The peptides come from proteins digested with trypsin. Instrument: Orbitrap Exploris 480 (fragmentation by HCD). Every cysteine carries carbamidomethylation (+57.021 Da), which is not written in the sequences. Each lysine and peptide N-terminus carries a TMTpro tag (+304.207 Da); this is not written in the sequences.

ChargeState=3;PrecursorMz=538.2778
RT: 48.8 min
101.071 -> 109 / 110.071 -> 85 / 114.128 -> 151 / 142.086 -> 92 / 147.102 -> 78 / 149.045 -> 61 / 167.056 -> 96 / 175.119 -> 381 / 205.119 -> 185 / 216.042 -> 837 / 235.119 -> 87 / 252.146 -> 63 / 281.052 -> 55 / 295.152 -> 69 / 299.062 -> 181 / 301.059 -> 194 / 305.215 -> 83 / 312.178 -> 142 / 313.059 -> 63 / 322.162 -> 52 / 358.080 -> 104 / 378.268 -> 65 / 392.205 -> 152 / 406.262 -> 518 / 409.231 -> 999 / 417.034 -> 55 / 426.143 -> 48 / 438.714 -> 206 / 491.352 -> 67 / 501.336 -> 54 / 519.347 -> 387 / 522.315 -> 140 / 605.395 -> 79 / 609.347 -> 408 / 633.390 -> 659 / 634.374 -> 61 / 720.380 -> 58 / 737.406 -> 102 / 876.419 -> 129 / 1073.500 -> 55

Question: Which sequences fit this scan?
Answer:
#1 TLNY[Phospho]QSLPHR (confident)

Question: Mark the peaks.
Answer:
Imm-Q	101.07
Imm-H	110.07
y1	175.12
y3^2+	205.12
Imm-Y(ph)	216.04
internal-PH	235.12
y2-NH3	295.15
cleaved tag	305.22
y2	312.18
internal-NY[Phospho]	358.08
a1	378.27
y3-NH3	392.21
b1	406.26
y3	409.23
a2	491.35
b2-H2O	501.34
b2	519.35
y4	522.32
a3	605.40
y5	609.35
b3	633.39
y6-NH3	720.38
y6	737.41
b4	876.42
b6-H2O	1073.50

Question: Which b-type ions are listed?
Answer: b1, b2, b3 and b4.

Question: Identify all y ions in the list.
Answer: y1, y2, y3, y4, y5 and y6.

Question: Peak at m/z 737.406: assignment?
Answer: m/z 737.406 is y6: the last 6 residues (QSLPHR), charge 1+.

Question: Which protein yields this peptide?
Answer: Ubiquitin carboxyl-terminal hydrolase 54 (USP54, Q70EL1), residues 1526 to 1535.